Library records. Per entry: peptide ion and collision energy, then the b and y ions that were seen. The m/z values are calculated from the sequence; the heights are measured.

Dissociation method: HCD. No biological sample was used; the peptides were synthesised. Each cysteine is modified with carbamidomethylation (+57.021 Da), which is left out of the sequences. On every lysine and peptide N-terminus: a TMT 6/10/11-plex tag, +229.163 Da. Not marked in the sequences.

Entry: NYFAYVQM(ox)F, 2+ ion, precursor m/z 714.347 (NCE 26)
[
313.122 -- 430 (y2+)
441.180 -- 130 (y3+)
654.345 -- 130 (b3+)
725.382 -- 460 (b4+)
888.445 -- 999 (b5+)
987.514 -- 929 (b6+)
1115.572 -- 649 (b7+)
]

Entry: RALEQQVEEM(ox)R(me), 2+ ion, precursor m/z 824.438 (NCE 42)
[
189.135 -- 999 (y1+)
336.170 -- 130 (y2+)
386.271 -- 300 (b1+)
414.250 -- 170 (b5++)
457.308 -- 80 (b2+)
478.280 -- 529 (b6++)
527.814 -- 240 (b7++)
570.393 -- 120 (b3+)
592.335 -- 390 (b8++)
656.857 -- 210 (b9++)
699.435 -- 320 (b4+)
827.494 -- 240 (b5+)
955.552 -- 200 (b6+)
1183.663 -- 280 (b8+)
1312.706 -- 300 (b9+)
]

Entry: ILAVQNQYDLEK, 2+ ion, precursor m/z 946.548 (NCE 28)
[
343.254 -- 949 (b1+)
376.276 -- 789 (y1+)
456.338 -- 799 (b2+)
505.318 -- 290 (y2+)
527.375 -- 999 (b3+)
618.402 -- 909 (y3+)
626.444 -- 749 (b4+)
733.429 -- 220 (y4+)
754.502 -- 340 (b5+)
775.425 -- 40 (y11++)
868.545 -- 180 (b6+)
896.493 -- 290 (y5+)
996.604 -- 180 (b7+)
1024.551 -- 140 (y6+)
1138.594 -- 260 (y7+)
1159.667 -- 60 (b8+)
1266.653 -- 300 (y8+)
1274.694 -- 250 (b9+)
1365.721 -- 170 (y9+)
1387.778 -- 50 (b10+)
1436.758 -- 180 (y10+)
1516.821 -- 60 (b11+)
1549.842 -- 160 (y11+)
]

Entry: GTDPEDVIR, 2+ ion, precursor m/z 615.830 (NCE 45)
[
175.119 -- 899 (y1+)
287.192 -- 120 (b1+)
288.203 -- 110 (y2+)
387.271 -- 619 (y3+)
388.239 -- 90 (b2+)
502.298 -- 140 (y4+)
503.266 -- 999 (b3+)
600.319 -- 40 (b4+)
631.341 -- 10 (y5+)
728.394 -- 529 (y6+)
844.389 -- 260 (b6+)
943.457 -- 10 (b7+)
944.468 -- 10 (y8+)
]